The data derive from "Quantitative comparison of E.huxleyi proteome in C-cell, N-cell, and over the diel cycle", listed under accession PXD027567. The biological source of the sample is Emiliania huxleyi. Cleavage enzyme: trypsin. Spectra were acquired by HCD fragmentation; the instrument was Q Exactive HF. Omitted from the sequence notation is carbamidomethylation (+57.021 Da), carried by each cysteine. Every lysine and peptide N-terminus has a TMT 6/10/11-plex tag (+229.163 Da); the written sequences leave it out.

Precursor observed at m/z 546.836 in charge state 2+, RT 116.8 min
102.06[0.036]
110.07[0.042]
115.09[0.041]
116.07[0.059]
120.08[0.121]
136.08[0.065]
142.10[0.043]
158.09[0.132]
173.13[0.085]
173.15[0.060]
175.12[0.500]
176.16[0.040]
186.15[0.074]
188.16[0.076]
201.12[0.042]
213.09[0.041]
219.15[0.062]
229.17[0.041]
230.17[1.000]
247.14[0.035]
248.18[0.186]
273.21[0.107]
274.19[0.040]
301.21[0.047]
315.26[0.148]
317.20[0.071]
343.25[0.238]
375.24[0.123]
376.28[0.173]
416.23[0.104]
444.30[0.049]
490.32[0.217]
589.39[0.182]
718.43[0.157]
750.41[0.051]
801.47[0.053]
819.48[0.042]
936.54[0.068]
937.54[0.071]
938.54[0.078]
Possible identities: {"LFVETVR": "high"}
Modifications: only the fixed ones
Chemical formula: C48[13C]4H86N11[15N]O13
Matched intensity: 68%
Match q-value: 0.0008
Order taken from the database: none
Explained peaks:
cleaved tag 230.17
y1 175.12
b1 343.25
b2 490.32
b3 589.39
b4 718.43
a1 315.26
y1-NH3 158.09
y3 375.24
immonium F 120.08
int. TV-CO 173.13
int. FV-CO 219.15
b5-H2O 801.47
y6 750.41
int. TV 201.12
b5 819.48
y2 274.19
immonium E 102.06
int. FV 247.14